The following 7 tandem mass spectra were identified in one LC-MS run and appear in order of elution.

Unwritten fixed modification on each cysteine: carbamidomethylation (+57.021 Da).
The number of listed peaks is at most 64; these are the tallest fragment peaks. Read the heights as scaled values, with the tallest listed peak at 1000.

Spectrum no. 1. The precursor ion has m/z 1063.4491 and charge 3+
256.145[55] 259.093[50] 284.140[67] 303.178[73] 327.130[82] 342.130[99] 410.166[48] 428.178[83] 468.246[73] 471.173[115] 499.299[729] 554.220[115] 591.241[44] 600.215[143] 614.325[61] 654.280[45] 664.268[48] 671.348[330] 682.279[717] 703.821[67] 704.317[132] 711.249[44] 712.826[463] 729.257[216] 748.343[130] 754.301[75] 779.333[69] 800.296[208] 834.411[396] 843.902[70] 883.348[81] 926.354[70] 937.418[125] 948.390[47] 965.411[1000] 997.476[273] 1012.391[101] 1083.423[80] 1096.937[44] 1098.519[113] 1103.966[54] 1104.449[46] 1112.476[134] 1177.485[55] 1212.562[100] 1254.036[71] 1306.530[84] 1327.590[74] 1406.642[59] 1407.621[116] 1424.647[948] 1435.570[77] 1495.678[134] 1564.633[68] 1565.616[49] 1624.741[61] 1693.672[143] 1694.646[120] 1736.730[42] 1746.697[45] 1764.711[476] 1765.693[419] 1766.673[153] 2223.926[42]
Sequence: HAESEQPWPDEEEEAPDNTYYGDPVQR
Chance of being right: 99%
Mods: none
Residues whose order the peaks leave open: H1-E5, P9-D10, P24-V25, Q26-R27
Marked peaks:
- PW-CO internal, 256.145
- EE internal, 259.093
- PW internal, 284.140
- y2, 303.178
- PDN internal, 327.130
- PDE internal, 342.130
- PDNT internal, 428.178
- PDEE internal, 471.173
- y4, 499.299
- b5, 554.220
- PDNTY internal, 591.241
- PDEEE internal, 600.215
- y5, 614.325
- a6, 654.280
- b6-H2O, 664.268
- y6, 671.348
- b6, 682.279
- y12-H2O²⁺, 703.821
- y12-NH3²⁺, 704.317
- y12²⁺, 712.826
- PDEEEE internal, 729.257
- y13²⁺, 748.343
- PWPDEE internal, 754.301
- b7, 779.333
- y7, 834.411
- a8, 937.418
- b8-NH3, 948.390
- b8, 965.411
- y8, 997.476
- y9, 1098.519
- y19-NH3²⁺, 1103.966
- y19²⁺, 1112.476
- b10, 1177.485
- y10, 1212.562
- y21²⁺, 1254.036
- b11, 1306.530
- y11, 1327.590
- y12-H2O, 1406.642
- y12-NH3, 1407.621
- y12, 1424.647
- b12, 1435.570
- y13, 1495.678
- b13, 1564.633
- y14, 1624.741
- b14, 1693.672
- y15-NH3, 1736.730
- b15-H2O, 1746.697
- b15, 1764.711
- y19, 2223.926

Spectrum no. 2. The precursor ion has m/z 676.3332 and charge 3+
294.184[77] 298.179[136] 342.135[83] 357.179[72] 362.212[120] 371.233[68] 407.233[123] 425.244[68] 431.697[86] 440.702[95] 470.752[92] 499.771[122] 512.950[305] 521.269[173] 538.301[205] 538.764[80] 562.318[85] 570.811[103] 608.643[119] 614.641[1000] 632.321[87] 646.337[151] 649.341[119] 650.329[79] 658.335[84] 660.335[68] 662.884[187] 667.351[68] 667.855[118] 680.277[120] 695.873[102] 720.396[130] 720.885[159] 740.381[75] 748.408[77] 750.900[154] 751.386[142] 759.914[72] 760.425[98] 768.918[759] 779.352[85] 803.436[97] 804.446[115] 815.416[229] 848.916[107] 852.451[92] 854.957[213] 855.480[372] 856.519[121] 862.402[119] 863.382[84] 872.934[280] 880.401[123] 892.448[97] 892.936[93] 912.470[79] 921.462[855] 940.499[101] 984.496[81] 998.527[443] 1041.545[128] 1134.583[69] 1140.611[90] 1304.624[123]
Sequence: ANPDEASYRDELKPFFK
Chance of being right: 90%
Mods: none
Residues whose order the peaks leave open: A1-N2, A6-K13, P14-F15, F16-K17
Marked peaks:
- y2, 294.184
- y4, 538.301
- y15³⁺, 614.641
- y12²⁺, 750.900
- y13²⁺, 815.416
- y14²⁺, 872.934
- y15²⁺, 921.462

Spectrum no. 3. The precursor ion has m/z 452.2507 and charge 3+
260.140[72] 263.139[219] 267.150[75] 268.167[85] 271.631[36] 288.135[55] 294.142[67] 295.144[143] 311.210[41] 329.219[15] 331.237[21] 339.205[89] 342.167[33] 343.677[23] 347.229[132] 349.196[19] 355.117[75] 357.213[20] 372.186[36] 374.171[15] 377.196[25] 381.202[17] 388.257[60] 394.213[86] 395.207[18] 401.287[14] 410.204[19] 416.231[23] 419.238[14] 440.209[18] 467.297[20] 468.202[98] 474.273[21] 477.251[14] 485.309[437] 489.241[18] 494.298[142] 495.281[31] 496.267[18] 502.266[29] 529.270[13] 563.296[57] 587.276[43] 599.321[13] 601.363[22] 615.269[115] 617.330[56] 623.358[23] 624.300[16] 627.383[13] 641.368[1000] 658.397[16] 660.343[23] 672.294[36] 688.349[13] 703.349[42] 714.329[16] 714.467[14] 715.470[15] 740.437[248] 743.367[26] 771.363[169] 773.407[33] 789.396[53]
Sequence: GHCLFVGVPGLAK
Chance of being right: 90%
Mods: only the fixed ones
Residues whose order the peaks leave open: G1-C3, L11-K13
Marked peaks:
- PGL internal, 268.167
- y3, 331.237
- PGLA internal, 339.205
- b3, 355.117
- y4, 388.257
- a4, 440.209
- b4, 468.202
- y5, 485.309
- a5, 587.276
- b5, 615.269
- b6, 714.329
- a7, 743.367
- b7, 771.363
Looks chimeric with: YVFFVTK [z=2] - b2 263.139, y3 347.229, y4 494.298, y5 641.368, y6 740.437

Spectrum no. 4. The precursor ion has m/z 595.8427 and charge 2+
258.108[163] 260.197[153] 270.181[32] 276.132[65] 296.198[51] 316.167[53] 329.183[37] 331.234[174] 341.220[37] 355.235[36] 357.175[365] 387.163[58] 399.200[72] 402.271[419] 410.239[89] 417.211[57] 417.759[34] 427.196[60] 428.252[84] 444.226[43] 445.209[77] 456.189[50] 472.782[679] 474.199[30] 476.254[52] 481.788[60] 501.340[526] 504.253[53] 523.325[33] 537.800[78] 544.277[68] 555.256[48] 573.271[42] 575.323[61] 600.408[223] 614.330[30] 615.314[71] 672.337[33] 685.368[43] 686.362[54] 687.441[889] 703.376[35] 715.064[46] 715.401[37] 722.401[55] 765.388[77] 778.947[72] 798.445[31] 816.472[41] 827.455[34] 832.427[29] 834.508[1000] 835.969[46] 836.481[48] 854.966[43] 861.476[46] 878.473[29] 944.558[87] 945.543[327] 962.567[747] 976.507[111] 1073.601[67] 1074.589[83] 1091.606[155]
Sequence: VEQFSVVAALK
Chance of being right: 99%
Mods: none
Residues whose order the peaks leave open: L10-K11
Marked peaks:
- EQ internal, 258.108
- y2, 260.197
- VVA internal, 270.181
- QF internal, 276.132
- a3, 329.183
- y3, 331.234
- VVAA internal, 341.220
- VAAL internal, 355.235
- b3, 357.175
- y4, 402.271
- y8²⁺, 417.759
- y9-H2O²⁺, 472.782
- y9²⁺, 481.788
- y5, 501.340
- y10-NH3²⁺, 537.800
- b5-H2O, 573.271
- y6, 600.408
- b6-H2O, 672.337
- y7, 687.441
- y8, 834.508
- y9-H2O, 944.558
- y9-NH3, 945.543
- y9, 962.567
- y10-H2O, 1073.601
- y10-NH3, 1074.589
- y10, 1091.606

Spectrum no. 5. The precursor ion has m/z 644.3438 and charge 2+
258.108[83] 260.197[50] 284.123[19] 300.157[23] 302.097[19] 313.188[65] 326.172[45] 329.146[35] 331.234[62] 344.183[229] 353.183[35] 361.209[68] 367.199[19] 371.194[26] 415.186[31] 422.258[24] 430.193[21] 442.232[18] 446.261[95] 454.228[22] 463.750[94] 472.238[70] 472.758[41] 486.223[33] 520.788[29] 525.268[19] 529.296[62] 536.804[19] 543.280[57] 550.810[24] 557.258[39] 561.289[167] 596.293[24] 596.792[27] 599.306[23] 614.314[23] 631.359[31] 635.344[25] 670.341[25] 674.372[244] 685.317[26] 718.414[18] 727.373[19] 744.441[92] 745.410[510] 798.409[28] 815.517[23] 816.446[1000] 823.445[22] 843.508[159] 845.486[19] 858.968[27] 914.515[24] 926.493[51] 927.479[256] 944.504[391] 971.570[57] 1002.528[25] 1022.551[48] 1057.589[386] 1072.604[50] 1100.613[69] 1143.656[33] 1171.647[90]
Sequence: TELQAALDDALK
Chance of being right: 99%
Mods: none
Residues whose order the peaks leave open: T1-E2, L11-K12
Marked peaks:
- y2, 260.197
- ALD internal, 300.157
- DDA internal, 302.097
- LQA internal, 313.188
- b3-H2O, 326.172
- y3, 331.234
- b3, 344.183
- ELQ-H2O internal, 353.183
- ELQ internal, 371.194
- ELQA internal, 442.232
- y4, 446.261
- b4-H2O, 454.228
- y9-H2O²⁺, 463.750
- b4, 472.238
- y9²⁺, 472.758
- y10-NH3²⁺, 520.788
- b5-H2O, 525.268
- y10²⁺, 529.296
- b5, 543.280
- y5, 561.289
- b6, 614.314
- prec-H2O²⁺, 635.344
- y6, 674.372
- y7, 745.410
- y8, 816.446
- y9-H2O, 926.493
- y9-NH3, 927.479
- y9, 944.504
- y10, 1057.589

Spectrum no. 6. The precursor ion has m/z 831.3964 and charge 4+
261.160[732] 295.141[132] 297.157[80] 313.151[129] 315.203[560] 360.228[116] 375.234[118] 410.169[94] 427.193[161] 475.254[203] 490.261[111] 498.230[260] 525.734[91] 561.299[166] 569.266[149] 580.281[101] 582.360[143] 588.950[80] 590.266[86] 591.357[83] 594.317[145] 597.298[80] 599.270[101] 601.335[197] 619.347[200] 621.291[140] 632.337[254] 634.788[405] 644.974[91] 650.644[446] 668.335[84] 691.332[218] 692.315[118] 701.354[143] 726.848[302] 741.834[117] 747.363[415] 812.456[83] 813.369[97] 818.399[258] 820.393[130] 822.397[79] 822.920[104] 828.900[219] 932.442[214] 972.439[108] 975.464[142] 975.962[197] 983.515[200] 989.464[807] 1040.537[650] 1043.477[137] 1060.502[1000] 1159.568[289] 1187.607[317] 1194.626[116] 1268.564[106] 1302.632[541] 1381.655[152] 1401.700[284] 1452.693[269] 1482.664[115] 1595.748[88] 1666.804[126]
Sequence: DVPAQEWDHVSFAIAPNTNAVAGNADAADVTR
Chance of being right: 90%
Mods: none
Residues whose order the peaks leave open: D1-A13, P16-A20, V30-R32
Marked peaks:
- PNT-H2O internal, 295.141
- PAQ internal, 297.157
- PNT internal, 313.151
- y3, 375.234
- PNTN internal, 427.193
- y4, 490.261
- PNTNA internal, 498.230
- y5, 561.299
- PNTNAV internal, 597.298
- y6, 632.337
- b13²⁺, 741.834
- y7, 747.363
- y8, 818.399
- y17-NH3²⁺, 820.393
- y17²⁺, 828.900
- y9, 932.442
- y10-NH3, 972.439
- y10, 989.464
- y11-NH3, 1043.477
- y11, 1060.502
- y12, 1159.568
- b27²⁺, 1381.655
- b13, 1482.664
- b14, 1595.748

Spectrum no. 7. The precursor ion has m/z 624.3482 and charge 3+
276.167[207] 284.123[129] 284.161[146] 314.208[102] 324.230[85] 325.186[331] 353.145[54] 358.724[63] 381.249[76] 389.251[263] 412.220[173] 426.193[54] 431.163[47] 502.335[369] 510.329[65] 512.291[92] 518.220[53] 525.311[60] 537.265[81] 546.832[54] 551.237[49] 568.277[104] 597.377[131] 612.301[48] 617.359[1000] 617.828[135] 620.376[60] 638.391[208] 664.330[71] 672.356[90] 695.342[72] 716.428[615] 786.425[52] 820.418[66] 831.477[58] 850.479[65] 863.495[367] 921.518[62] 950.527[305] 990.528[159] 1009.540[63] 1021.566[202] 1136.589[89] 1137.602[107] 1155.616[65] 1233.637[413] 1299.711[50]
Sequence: ILSPVQPDASFVDLLTR
Chance of being right: 99%
Mods: none
Residues whose order the peaks leave open: I1-S3, P4-V5, T16-R17
Marked peaks:
- y2, 276.167
- PDA internal, 284.123
- SPV internal, 284.161
- b3, 314.208
- PVQ internal, 325.186
- y6²⁺, 358.724
- y3, 389.251
- SPVQ internal, 412.220
- y4, 502.335
- b5, 510.329
- PVQPD internal, 537.265
- y5, 617.359
- b6-H2O, 620.376
- b6, 638.391
- y12-H2O²⁺, 672.356
- y6, 716.428
- b8, 850.479
- y7, 863.495
- b9, 921.518
- y8, 950.527
- b10-H2O, 990.528
- y9, 1021.566
- y10, 1136.589
- b11-H2O, 1137.602
- b11, 1155.616
- y11, 1233.637

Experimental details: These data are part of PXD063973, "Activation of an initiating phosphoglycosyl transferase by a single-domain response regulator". Organism of origin: Myxococcus xanthus DK 1622. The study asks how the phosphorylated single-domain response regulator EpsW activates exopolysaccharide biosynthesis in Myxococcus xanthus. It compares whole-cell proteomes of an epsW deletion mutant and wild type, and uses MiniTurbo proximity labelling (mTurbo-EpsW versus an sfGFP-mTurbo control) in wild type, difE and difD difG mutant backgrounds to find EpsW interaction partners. Sample conditions: strain: DK1622 background; material: cells. Digestion was done with trypsin. Fragmentation: HCD; instrument: Orbitrap Exploris 480.